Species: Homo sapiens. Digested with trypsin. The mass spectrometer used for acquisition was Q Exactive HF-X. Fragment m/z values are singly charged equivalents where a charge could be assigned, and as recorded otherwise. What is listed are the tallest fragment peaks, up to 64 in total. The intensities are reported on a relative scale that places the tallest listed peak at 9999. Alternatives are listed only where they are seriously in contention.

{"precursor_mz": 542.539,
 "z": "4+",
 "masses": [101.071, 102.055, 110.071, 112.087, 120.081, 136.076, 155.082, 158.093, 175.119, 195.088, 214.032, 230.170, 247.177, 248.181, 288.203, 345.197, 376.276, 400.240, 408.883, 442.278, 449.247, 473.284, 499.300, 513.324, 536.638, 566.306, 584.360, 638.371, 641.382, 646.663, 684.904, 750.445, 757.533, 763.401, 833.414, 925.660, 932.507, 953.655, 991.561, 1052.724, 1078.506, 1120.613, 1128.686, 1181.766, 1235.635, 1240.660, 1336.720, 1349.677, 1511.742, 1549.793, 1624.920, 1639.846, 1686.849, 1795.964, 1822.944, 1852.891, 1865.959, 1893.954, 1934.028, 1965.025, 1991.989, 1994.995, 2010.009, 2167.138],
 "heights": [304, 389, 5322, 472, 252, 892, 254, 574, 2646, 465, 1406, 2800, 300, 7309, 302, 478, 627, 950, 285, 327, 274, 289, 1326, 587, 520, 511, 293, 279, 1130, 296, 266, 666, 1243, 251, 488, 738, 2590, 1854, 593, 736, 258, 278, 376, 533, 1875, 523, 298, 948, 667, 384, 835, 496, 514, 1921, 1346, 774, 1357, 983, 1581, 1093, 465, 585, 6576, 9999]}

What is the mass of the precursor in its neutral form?
Take the m/z, subtract 1.00728, multiply what remains by 4, and you get 2166.127 Da.

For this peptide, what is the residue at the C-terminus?
Arginine, written R.

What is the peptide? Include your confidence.
[TMT6plex]-DMTGK[TMT6plex]EDNYRGPAVR
P(correct): 99%

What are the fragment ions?
102.055 → imm(E)
112.087 → imm(R-NH3)
136.076 → imm(Y)
158.093 → y1-NH3
175.119 → y1
230.170 → tag ion
345.197 → b1
442.278 → y4
499.300 → y5
638.371 → y6-NH3
932.507 → y8
991.561 → b5
1120.613 → b6
1235.635 → b7
1349.677 → b8
1865.959 → a13
1893.954 → b13
2167.138 → prec

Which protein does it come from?
Coatomer subunit gamma-1 (COPG1, Q9Y678), residues 112 to 126.